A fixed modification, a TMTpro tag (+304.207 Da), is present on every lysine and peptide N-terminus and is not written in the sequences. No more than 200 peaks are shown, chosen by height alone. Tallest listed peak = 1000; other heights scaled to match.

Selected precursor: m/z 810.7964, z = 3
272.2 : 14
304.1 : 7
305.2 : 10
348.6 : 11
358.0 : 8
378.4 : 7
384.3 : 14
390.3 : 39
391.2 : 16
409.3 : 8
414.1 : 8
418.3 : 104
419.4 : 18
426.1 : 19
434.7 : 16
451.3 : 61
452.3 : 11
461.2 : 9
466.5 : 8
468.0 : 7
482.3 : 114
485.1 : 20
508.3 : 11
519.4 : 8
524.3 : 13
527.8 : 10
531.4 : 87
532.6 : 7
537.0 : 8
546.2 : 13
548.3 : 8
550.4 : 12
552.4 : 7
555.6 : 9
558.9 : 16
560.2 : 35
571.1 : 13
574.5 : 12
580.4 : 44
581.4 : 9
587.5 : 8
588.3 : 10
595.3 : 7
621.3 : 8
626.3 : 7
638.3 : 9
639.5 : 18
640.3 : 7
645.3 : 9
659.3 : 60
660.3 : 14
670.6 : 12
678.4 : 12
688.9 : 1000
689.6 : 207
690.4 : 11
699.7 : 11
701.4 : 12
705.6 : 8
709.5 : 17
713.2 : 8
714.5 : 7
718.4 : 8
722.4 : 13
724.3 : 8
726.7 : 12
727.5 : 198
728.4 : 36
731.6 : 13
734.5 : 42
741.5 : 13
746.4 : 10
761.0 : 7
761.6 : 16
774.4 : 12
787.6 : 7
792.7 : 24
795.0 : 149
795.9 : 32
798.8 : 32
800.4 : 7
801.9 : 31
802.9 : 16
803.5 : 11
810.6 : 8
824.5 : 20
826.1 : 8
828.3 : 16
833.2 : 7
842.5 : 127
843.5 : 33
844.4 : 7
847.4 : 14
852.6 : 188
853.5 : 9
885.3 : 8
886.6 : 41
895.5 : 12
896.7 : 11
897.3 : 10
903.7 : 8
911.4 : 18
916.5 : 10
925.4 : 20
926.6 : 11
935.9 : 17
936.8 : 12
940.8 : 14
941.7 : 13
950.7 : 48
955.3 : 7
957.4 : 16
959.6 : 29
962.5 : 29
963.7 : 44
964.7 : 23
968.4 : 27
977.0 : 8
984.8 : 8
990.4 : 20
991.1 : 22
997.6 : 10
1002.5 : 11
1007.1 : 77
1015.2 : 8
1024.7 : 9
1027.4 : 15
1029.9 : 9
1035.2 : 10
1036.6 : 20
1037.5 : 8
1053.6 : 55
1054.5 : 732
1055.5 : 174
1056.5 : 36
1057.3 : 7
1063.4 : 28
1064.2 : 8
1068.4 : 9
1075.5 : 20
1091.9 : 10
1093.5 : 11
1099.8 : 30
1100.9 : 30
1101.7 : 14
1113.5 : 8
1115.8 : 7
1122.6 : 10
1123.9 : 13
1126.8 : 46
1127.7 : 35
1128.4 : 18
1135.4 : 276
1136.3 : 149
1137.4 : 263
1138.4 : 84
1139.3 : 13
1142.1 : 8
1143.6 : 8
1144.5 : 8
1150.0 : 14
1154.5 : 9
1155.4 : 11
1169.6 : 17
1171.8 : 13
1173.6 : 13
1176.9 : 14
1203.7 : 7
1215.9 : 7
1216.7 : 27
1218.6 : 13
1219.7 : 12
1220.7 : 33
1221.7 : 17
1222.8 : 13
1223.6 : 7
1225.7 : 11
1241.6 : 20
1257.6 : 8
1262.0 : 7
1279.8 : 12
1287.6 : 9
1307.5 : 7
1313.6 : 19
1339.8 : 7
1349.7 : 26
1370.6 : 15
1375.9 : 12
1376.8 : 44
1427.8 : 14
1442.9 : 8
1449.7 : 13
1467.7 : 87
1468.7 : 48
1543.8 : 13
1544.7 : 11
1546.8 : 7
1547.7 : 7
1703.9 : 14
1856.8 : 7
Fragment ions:
451.3 → y(1) +K
580.4 → y(2) +E
727.5 → y(3) +F
842.5 → y(4) +D
1054.5 → y(6) +PD
1467.7 → y(11)
734.5 → y(11) 2+
950.7 → y(12) 2+ +K
1007.1 → y(13) 2+ +I
418.3 → b(1) +I
531.4 → b(2) +I
963.7 → b(3) +K
482.3 → b(3) 2+
1376.8 → b(8)
688.9 → b(8) 2+
795.0 → b(10) 2+ +PD
852.6 → b(11) 2+ +D
824.5 → y(4)-H2O
1036.6 → y(6)-H2O
1099.8 → b(5)-H2O
390.3 → a(1)
419.4 → b(1) isotope
452.3 → y(1) isotope
532.6 → b(2) isotope
581.4 → y(2) isotope
964.7 → b(3) isotope
1037.5 → y(6)-H2O isotope
1055.5 → y(6) isotope
1468.7 → y(11) isotope
What it could be:
#1 IIKPGGSDPDDFEK (0.99)
PTMs: only the fixed ones
Calculated monoisotopic mass: 2429.3624 Da
Precursor error: +2.1 ppm
Bonds covered: 8 of 13
Measured neutral mass: 2429.367 Da
Order not fixed by the main ion series: P4-D8, P9-D10

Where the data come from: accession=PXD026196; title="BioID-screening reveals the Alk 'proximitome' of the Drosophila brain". Origin (species): Drosophila melanogaster. Experimental condition: material: larval brain; extract: streptavidin pull-down of biotinylated proteins. The proteins were cleaved with trypsin. Spectra were recorded on Orbitrap Fusion Lumos using CID fragmentation. Fragment tolerance: 0.5 m/z.